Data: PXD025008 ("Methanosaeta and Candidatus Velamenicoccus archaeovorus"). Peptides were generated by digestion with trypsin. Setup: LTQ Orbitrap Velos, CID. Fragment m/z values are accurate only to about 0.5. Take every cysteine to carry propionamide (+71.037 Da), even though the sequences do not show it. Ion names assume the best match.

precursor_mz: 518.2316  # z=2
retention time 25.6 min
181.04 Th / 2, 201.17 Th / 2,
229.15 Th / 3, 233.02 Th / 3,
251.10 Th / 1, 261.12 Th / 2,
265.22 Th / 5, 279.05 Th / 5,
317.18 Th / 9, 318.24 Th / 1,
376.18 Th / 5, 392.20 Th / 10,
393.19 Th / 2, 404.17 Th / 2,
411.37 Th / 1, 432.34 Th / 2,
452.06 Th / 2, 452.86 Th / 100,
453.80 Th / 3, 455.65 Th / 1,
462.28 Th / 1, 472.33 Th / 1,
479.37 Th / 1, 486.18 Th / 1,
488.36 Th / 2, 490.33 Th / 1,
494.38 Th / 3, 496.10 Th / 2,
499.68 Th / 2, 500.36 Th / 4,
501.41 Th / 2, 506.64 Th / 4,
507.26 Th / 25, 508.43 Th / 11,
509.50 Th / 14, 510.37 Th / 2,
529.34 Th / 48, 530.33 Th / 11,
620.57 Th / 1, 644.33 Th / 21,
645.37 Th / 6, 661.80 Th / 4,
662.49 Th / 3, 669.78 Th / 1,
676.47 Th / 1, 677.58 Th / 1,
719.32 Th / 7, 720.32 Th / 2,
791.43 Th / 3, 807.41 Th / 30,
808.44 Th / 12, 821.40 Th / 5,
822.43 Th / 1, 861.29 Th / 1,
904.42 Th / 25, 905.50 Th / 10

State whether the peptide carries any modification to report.
No, there is none to report.

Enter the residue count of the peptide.
Residue count: 9.

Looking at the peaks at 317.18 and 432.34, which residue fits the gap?
The spacing comes out at 115.16. That corresponds to aspartate (D), residue mass 115.03.

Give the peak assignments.
201.17 a2; 265.22 y5++; 317.18 y3; 392.20 b3; 393.19 b3 isotope; 404.17 y7++; 432.34 y4; 452.86 y8++; 507.26 b4; 508.43 b4 isotope; 509.50 precursor-H2O++; 529.34 y5; 530.33 y5 isotope; 644.33 y6; 645.37 y6 isotope; 719.32 b6; 720.32 b6 isotope; 807.41 y7; 808.44 y7 isotope; 904.42 y8; 905.50 y8 isotope

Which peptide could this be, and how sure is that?
MPYDPDAAR
Certainty: 99%

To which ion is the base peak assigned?
m/z 452.86 corresponds to y8++, i.e. the last 8 residues (PYDPDAAR), charge 2+.